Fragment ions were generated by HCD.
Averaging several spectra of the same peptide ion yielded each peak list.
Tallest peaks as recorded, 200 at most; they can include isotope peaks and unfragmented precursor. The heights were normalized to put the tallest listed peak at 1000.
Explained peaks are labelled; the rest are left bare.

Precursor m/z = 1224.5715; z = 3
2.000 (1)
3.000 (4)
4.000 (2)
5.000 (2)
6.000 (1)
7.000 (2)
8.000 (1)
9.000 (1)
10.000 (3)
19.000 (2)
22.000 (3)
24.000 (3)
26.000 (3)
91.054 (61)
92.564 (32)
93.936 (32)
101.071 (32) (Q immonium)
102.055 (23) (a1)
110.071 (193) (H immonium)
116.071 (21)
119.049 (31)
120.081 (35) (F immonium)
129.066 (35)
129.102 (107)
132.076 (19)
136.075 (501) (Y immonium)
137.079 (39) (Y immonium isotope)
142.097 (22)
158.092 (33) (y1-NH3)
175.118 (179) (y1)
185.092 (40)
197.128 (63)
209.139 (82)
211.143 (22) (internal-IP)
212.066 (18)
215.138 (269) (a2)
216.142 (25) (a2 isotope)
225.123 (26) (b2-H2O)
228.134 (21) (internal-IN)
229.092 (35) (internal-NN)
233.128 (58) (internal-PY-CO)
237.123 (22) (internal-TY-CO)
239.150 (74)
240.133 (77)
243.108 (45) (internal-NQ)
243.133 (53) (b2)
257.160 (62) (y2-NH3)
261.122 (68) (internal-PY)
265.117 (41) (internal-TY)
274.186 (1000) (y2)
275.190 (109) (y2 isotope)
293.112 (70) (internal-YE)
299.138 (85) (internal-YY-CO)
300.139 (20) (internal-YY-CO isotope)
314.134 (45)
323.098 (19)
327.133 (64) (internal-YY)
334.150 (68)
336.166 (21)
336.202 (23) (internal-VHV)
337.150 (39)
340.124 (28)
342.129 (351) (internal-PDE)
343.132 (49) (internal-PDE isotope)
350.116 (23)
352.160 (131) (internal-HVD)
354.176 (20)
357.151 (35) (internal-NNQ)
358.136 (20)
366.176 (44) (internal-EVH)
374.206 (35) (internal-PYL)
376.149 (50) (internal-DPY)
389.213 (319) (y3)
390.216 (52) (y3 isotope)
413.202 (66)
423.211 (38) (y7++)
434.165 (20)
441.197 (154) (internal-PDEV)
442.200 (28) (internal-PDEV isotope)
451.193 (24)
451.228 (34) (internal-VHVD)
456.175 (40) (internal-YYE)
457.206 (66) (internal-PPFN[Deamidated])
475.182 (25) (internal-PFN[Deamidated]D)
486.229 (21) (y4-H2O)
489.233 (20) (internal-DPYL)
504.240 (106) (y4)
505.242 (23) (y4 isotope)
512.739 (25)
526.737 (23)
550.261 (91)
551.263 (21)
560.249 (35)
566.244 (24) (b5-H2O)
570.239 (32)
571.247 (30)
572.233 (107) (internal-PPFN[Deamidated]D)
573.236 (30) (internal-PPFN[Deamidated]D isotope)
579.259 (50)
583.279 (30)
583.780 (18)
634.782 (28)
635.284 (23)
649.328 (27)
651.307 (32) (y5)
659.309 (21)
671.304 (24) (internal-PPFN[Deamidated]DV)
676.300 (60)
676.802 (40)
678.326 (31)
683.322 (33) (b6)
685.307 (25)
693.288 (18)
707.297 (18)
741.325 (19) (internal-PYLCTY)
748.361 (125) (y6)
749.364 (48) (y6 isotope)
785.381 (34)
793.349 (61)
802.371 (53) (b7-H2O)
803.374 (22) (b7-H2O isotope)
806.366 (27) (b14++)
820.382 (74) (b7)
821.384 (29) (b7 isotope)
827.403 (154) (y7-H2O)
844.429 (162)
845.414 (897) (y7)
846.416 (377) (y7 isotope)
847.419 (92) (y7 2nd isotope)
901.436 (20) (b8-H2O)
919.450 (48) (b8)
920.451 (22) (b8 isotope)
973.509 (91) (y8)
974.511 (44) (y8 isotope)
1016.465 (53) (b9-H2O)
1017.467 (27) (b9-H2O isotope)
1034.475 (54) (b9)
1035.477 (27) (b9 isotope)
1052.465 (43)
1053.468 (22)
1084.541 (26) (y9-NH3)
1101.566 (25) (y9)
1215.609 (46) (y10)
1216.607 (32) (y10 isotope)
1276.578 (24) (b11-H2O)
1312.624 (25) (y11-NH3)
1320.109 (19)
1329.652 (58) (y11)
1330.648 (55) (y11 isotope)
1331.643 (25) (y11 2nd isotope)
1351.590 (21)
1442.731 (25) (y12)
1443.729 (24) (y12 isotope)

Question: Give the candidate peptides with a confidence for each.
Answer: EIPDEVHVDPYLCTYYYEINNQKPPFN[Deamidated]DVR (high, 99%)

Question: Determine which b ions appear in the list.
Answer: b2, b6, b7, b8, b9 and b14.

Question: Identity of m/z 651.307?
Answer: What appears at m/z 651.307 is y5, namely the last 5 residues (FNDVR), charge 1+.

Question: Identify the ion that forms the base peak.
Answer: The peak at m/z 274.186 comes from y2, that is, the last 2 residues (VR), charge 1+.

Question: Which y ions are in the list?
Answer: y1, y2, y3, y4, y5, y6, y7, y8, y9, y10, y11 and y12.